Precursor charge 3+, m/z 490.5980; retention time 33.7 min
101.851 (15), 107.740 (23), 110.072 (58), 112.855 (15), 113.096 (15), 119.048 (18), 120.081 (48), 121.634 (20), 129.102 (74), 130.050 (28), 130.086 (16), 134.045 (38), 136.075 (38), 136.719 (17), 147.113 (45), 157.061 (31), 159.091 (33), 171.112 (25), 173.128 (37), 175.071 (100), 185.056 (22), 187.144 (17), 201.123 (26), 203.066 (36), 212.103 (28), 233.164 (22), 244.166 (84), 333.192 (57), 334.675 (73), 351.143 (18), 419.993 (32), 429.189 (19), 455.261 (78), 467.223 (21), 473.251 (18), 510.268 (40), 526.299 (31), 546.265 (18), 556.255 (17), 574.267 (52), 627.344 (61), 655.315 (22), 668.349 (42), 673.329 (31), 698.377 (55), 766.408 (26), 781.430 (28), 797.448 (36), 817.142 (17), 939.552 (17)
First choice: AM[Oxidation]GGAGLVVATAPNPK
Est. probability: 0.99
Mods: oxidation on M2
Chemical formula: C63H108N18O20S
Theoretical neutral mass: 1468.7708 Da
Mass error: +0.9 ppm
Matched intensity: 39%
Source protein: Enoyl reductase (ER) domain-containing protein (ASPBRDRAFT_131303, A0A1L9UD52)
Protein positions: 230-245
Species: Aspergillus brasiliensis
Measured neutral mass: 1468.772 Da
Order not shown by the fragments: A1-L7, P13-N14
Peak annotations:
- 147.113: y1
- 244.166: y2
- 455.261: y4
- 526.299: y5
- 627.344: y6
- 698.377: y7
- 797.448: y8
- 574.267: b7
- 673.329: b8
- 129.102: y1-H2O
- 130.086: y1-NH3
- 212.103: b3-CH4SO
- 510.268: b7-CH4SO
- 556.255: b7-H2O
- 655.315: b8-H2O

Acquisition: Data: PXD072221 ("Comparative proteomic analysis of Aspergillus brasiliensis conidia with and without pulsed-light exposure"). The sample analysed here came from Aspergillus brasiliensis CBS 101740. Proteins were cut into peptides with trypsin. The spectra were recorded on Q Exactive HF.